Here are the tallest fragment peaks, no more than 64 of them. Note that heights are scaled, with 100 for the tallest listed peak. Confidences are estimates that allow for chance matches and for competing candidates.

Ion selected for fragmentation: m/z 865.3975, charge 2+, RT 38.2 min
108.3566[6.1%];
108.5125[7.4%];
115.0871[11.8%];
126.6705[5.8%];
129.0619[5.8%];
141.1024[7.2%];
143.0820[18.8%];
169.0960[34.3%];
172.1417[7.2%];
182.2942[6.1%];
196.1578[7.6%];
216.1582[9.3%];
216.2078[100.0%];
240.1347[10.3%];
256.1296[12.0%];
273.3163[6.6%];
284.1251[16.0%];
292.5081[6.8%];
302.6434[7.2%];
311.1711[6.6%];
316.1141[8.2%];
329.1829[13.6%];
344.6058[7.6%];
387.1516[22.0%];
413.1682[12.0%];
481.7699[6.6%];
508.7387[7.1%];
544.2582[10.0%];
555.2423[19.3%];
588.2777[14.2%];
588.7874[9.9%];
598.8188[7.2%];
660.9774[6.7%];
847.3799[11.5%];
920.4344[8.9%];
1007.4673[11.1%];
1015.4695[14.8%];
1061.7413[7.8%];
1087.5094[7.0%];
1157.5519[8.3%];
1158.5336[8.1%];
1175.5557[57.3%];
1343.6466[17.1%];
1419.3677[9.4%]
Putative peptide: AAEDPAPASSSSKDSPAAA (prob. 90%)
Modified residues: none
Formula: C70H112N20O31
Intensity explained: 46%
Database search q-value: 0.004
Neutral mass: 1728.780 Da
Fragment annotation:
108.3566[6.1%] "?";
108.5125[7.4%] "?";
115.0871[11.8%] "a2";
126.6705[5.8%] "?";
129.0619[5.8%] "?";
141.1024[7.2%] "?";
143.0820[18.8%] "b2";
169.0960[34.3%] "?";
172.1417[7.2%] "?";
182.2942[6.1%] "?";
196.1578[7.6%] "?";
216.1582[9.3%] "?";
216.2078[100.0%] "?";
240.1347[10.3%] "internal APA";
256.1296[12.0%] "internal PAS";
273.3163[6.6%] "?";
284.1251[16.0%] "internal DPA";
292.5081[6.8%] "?";
302.6434[7.2%] "?";
311.1711[6.6%] "y4-H2O";
316.1141[8.2%] "internal AED";
329.1829[13.6%] "y4";
344.6058[7.6%] "?";
387.1516[22.0%] "b4";
413.1682[12.0%] "internal AEDP";
481.7699[6.6%] "?";
508.7387[7.1%] "?";
544.2582[10.0%] "?";
555.2423[19.3%] "b6";
588.2777[14.2%] "y13²⁺";
588.7874[9.9%] "?";
598.8188[7.2%] "?";
660.9774[6.7%] "?";
847.3799[11.5%] "?";
920.4344[8.9%] "y10";
1007.4673[11.1%] "y11";
1015.4695[14.8%] "?";
1061.7413[7.8%] "?";
1087.5094[7.0%] "?";
1157.5519[8.3%] "y13-H2O";
1158.5336[8.1%] "y13-NH3";
1175.5557[57.3%] "y13";
1343.6466[17.1%] "y15";
1419.3677[9.4%] "?"

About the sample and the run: Biological source: Arabidopsis thaliana. Recorded for this sample: strain: Col-0; material: leaf (rosette); genotype: wild type; time: 6 weeks; extract: TCA/acetone extract, SCX peptide enrichment. Proteolysis was carried out with trypsin. Instrument | Q Exactive HF-X.